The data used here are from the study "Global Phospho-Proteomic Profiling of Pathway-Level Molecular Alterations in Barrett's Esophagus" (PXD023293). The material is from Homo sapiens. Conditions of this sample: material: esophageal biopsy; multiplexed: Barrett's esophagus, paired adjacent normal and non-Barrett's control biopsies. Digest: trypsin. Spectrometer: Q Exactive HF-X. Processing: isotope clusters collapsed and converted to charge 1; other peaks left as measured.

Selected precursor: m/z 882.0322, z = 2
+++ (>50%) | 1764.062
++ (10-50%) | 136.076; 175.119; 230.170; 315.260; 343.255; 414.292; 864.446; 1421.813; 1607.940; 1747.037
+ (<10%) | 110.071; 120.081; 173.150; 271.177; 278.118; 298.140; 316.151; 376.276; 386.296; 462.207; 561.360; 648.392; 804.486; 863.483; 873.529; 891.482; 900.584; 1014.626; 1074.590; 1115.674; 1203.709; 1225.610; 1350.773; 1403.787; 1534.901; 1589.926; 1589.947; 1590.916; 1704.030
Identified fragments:
175.119,y1
900.584,y6
1014.626,y7
1115.674,y8
343.255,b1
414.292,b2
561.360,b3
648.392,b4
863.483,b6
1403.787,y11-NH3
315.260,a1
386.296,a2
120.081,F immonium
230.170,cleaved tag
Peptide matches:
1. (tmt)-IAFSTNPSLAK(tmt)R: 99%
Modified residues: a TMT 6/10/11-plex tag on the N-terminus and a TMT 6/10/11-plex tag on K11; Error: -0.5 ppm; Bonds covered: 7 of 11; Observed mass: 1762.050 Da; Peptide ends: one end was not made by the enzyme; Order not shown by the fragments: P7-K11